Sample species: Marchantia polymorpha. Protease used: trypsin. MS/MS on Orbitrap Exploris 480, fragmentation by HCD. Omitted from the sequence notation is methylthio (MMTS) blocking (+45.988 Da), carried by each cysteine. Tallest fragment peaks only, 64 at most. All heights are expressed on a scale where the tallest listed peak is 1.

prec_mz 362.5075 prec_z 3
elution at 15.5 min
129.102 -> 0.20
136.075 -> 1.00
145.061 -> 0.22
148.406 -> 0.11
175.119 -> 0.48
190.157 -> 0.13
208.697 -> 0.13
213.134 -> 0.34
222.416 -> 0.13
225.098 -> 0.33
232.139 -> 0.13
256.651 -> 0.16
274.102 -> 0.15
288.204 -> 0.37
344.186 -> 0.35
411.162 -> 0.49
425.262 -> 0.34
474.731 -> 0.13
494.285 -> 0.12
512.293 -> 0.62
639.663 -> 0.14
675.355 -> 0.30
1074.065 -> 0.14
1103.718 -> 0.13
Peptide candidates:
- HSGEYSHLR | 0.99
Mods: none
Formula: C46H68N16O15
Monoisotopic mass: 1084.5050 Da
Precursor error: -4.0 ppm
Intensity explained: 76%
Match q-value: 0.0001
Order not shown by the fragments: G3-E4
Interpreted peaks:
136.08 Imm-Y
145.06 internal SG
175.12 y1
213.13 y3^2+
225.10 b2
256.65 y4^2+
274.10 internal SGE
288.20 y2
411.16 b4
425.26 y3
474.73 y8^2+
494.29 y4-H2O
512.29 y4
675.36 y5